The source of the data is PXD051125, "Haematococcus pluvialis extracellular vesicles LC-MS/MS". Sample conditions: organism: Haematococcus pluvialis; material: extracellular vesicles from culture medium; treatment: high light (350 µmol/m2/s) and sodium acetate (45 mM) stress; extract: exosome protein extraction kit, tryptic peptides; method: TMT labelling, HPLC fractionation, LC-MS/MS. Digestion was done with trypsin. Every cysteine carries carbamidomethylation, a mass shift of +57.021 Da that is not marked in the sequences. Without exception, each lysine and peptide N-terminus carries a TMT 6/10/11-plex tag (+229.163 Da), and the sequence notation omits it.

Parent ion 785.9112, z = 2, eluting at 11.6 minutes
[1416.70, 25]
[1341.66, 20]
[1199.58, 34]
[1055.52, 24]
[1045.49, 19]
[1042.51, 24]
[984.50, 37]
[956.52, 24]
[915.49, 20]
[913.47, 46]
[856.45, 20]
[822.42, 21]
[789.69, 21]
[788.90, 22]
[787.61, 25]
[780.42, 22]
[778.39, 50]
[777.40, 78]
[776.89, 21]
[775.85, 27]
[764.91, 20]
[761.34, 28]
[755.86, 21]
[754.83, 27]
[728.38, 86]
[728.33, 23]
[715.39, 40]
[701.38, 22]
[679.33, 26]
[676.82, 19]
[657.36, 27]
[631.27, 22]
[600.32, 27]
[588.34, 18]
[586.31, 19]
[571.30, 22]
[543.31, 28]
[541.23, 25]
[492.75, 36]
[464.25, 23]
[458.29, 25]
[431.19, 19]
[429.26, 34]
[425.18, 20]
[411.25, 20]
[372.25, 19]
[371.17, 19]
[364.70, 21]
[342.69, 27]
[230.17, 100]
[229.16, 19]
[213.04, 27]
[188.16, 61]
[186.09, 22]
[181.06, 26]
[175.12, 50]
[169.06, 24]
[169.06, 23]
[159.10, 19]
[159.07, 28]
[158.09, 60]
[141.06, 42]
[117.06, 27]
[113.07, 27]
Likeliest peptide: AAGGNGAQGAGQLGGR [98%]
Elemental formula: C60[13C]4H108N23[15N]O22
Monoisotopic mass: 1569.8175 Da
Mass error: -6.1 ppm
Intensity explained: 36%
Order not shown by the fragments: A1-A2, G4-N5, G11-G15
Peak annotations: 175.12 [y(1)], 715.39 [y(8)], 1199.58 [y(14)], 372.25 [b(2)], 429.26 [b(3)], 600.32 [b(5)], 657.36 [b(6)], 728.38 [b(7)], 856.45 [b(8)], 913.47 [b(9)], 984.50 [b(10)], 158.09 [y(1)-NH3], 777.40 [precursor-NH3 2+], 371.17 [int NGAQ], 230.17 [whole tag]